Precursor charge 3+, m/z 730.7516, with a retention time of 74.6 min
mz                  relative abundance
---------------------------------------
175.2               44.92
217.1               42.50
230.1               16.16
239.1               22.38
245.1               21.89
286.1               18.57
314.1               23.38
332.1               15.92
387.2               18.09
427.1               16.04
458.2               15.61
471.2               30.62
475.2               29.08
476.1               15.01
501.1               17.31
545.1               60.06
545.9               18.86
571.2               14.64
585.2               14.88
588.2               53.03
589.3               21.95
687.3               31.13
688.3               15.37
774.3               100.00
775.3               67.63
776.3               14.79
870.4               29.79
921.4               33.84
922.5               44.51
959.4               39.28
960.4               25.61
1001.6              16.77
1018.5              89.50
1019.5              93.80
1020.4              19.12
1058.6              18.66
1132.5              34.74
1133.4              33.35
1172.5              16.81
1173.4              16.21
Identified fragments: y1 at 175.2 | y4 at 475.2 | y5 at 588.2 | y6 at 687.3 | y7 at 774.3 | y8 at 921.4 | y9 at 1018.5 | y10 at 1132.5 | b2 at 230.1 | b5 at 471.2 | b6 at 585.2 | b10 at 959.4 | b11 at 1058.6 | b12 at 1172.5 | y2-NH3 at 286.1 | y3-NH3 at 387.2 | y4-NH3 at 458.2 | y5-NH3 at 571.2 | b9-H2O at 870.4 | y5 M+1 at 589.3 | y6 M+1 at 688.3 | b10 M+1 at 960.4
Peptide call: KTGAINTTTAVNPFSVLATKR, high, 99%
Precursor error: +7.4 ppm; Bonds covered: 12 of 20; From protein: Putative major head protein (ORF122, F1D1E5); Measured neutral mass: 2189.233 Da

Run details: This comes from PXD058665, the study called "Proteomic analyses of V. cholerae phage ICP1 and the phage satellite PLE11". The study covers Vibrio cholerae O1 biovar El Tor str. N16961 and Vibrio phage ICP1_2006_E. The sample: strain: ICP1_2006_Dha_E deltaCRISPR deltacas2-3; material: purified ICP1 virions; genotype: PLE-negative host; treatment: infection with ICP1_2006_Dha_E deltaCRISPR deltacas2-3 at MOI 2.5. Proteolysis: trypsin. Instrument and fragmentation method: Orbitrap Fusion Lumos, HCD. Fragment masses are of low resolution, good to about 0.5 m/z.